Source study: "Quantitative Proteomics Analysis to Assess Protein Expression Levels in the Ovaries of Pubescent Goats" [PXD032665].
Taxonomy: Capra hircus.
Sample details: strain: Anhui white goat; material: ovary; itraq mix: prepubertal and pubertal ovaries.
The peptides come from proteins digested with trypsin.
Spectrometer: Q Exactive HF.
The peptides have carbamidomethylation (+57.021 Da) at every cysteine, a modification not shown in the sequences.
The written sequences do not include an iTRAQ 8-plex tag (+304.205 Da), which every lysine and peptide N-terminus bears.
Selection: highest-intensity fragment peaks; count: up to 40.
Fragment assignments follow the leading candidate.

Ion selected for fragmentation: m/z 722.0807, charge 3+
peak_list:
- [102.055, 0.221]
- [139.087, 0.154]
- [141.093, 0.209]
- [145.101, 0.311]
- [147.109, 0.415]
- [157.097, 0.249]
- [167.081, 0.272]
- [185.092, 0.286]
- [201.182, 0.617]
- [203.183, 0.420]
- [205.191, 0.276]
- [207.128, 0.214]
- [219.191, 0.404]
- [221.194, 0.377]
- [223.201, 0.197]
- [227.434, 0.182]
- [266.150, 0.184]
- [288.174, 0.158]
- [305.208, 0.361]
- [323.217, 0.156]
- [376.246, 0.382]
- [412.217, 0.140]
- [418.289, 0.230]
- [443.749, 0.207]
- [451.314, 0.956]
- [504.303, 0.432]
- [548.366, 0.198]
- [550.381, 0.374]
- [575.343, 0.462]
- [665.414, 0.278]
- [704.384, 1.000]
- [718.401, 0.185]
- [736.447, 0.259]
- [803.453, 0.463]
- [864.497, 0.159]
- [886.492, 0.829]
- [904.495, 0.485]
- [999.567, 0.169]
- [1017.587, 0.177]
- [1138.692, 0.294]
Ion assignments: y1 = 451.314 | y2 = 550.381 | y3 = 665.414 | y4 = 736.447 | y5 = 864.497 | b1 = 376.246 | b2 = 504.303 | b3 = 575.343 | b4 = 704.384 | b5 = 803.453 | b6 = 904.495 | b7 = 1017.587 | b6-H2O = 886.492 | b7-H2O = 999.567 | internal PS-CO = 157.097 | internal PS-H2O = 167.081 | internal PS = 185.092 | internal PSVQ = 412.217 | immonium E = 102.055 | tag ion = 305.208
Sequence: AQAEVTLPSVQADVK (confident)
Chemical formula: C81[13C]14H162N24[15N]2O30 | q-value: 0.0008 | From protein: AHNAK nucleoprotein 2 (AHNAK2, A0A452EAM6) | Taxon: Capra hircus | Stretches of unproven order: P8-V10